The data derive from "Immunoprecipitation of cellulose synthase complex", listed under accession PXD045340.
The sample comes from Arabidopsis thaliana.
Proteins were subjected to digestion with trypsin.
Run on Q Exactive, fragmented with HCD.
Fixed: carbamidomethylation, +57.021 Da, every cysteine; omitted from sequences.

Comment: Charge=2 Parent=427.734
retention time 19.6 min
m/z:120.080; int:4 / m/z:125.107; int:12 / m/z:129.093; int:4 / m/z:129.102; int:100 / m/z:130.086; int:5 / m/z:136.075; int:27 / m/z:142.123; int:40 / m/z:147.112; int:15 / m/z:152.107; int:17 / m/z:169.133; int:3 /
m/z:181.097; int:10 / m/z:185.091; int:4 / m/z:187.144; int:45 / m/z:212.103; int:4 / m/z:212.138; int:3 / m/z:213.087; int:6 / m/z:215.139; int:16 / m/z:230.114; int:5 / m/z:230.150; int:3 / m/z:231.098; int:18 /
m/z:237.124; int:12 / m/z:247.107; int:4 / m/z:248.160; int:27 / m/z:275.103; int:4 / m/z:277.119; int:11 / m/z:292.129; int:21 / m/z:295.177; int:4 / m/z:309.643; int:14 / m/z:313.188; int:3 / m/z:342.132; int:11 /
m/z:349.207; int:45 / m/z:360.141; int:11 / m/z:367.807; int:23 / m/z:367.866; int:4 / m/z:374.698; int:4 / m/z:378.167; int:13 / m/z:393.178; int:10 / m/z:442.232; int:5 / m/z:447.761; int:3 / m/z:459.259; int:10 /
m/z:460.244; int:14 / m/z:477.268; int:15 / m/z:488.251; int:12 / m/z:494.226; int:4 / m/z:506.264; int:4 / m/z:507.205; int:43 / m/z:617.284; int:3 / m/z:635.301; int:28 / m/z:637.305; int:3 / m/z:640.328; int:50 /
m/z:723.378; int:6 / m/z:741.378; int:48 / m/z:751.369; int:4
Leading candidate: LTYQTTK
Confidence in the match: 99%
Modifications: none; Elemental formula: C38H63N9O13; Intensity explained: 59%; Backbone bonds with an ion: 6 of 6; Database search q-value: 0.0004; Protein: Large ribosomal subunit protein eL34y (RPL34B, Q9FE65); Residues: 30-36; Species: Arabidopsis thaliana; Observed mass: 853.453 Da
Peak identities: 129.102 -> y1-H2O; 640.328 -> y5; 741.378 -> y6; 349.207 -> y3; 187.144 -> a2; 248.160 -> y2; 136.075 -> imm Y; 292.129 -> int. YQ; 215.139 -> b2; 147.112 -> y1; 477.268 -> y4; 460.244 -> y4-NH3; 488.251 -> b4-H2O; 459.259 -> y4-H2O; 393.178 -> int. TYQ; 130.086 -> y1-NH3; 230.114 -> int. QT; 212.103 -> int. QT-H2O; 494.226 -> int. TYQT; 506.264 -> b4; 230.150 -> y2-H2O